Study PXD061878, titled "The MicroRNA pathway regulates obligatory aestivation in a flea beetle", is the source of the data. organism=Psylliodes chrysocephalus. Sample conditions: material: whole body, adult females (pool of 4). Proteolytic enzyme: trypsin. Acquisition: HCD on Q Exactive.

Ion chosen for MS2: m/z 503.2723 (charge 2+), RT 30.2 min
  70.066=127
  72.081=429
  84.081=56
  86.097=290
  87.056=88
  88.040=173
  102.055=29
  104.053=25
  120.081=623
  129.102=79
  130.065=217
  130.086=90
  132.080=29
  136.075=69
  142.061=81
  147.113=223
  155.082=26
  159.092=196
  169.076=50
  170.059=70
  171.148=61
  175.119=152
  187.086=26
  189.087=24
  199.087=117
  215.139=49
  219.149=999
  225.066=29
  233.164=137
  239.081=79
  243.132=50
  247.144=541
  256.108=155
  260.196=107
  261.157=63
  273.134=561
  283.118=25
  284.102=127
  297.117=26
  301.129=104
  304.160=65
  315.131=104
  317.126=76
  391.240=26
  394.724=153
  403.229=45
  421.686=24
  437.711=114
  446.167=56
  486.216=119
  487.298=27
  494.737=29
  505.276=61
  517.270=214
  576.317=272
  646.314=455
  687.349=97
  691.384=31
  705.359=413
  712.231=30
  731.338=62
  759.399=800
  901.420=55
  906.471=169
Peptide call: VFLENVER (firm, 99%)
Mods: none; Calculated monoisotopic mass: 1004.5291 Da; Mass error: +0.9 ppm; Matched intensity: 53%; Backbone bonds with an ion: 7 of 7; From protein: Phosphotransferase (PSYICH_LOCUS10601, A0A9P0GGU0); Location: 41-48; Observed mass: 1004.530 Da; Residues the ladder does not order: none
Annotation: immonium V 72.081, immonium L/I 86.097, immonium N 87.056, immonium E 102.055, immonium F 120.081, y_1 175.119, internal-LE-CO 215.139, a_2 219.149, internal-FL-CO 233.164, internal-LE 243.132, b_2 247.144, internal-FL 261.157, y_2 304.160, y_3 403.229, y_4 517.270, y_5 646.314, y_6 759.399, y_7 906.471
Probably co-isolated: NWEANMIK, charge 2, m/z 503.24; its peaks: y_1 147.113, y_2 260.196, b_2 301.129, y_3 391.240, y_4 505.276, y_5 576.317, y_6 705.359